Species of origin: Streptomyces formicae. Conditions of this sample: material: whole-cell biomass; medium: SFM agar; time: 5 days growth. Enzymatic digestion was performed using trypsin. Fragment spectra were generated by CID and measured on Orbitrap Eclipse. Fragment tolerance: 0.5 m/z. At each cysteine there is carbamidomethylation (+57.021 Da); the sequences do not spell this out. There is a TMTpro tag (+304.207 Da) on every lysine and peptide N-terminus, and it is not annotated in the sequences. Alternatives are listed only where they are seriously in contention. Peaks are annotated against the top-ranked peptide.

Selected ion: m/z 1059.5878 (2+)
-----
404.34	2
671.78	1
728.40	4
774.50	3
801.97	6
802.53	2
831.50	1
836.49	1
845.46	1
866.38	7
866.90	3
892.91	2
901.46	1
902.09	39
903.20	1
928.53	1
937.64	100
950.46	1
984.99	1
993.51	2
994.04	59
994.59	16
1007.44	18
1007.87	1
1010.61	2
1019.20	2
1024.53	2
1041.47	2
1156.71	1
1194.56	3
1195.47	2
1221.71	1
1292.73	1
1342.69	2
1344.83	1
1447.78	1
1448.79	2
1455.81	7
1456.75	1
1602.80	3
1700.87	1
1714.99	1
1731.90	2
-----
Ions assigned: 1455.81 b_11; 1602.80 b_12; 774.50 b_4; 1041.47 b_7; 1342.69 b_10; 1731.90 b_13; 831.50 b_5; 1456.75 b_11 isotope; 928.53 b_6
Assignment: VEIQGPLDDALFEAALL
Conf.: 90%
Close rivals: nothing close
Matched intensity: 7%
Protein match: Siderophore biosynthesis non-ribosomal peptide synthetase modules (KY5_3423, A0A291Q9R1)
Position in protein: 36-52
Species: Streptomyces formicae
Order taken from the database: V1-Q4, D8-A10, A14-L17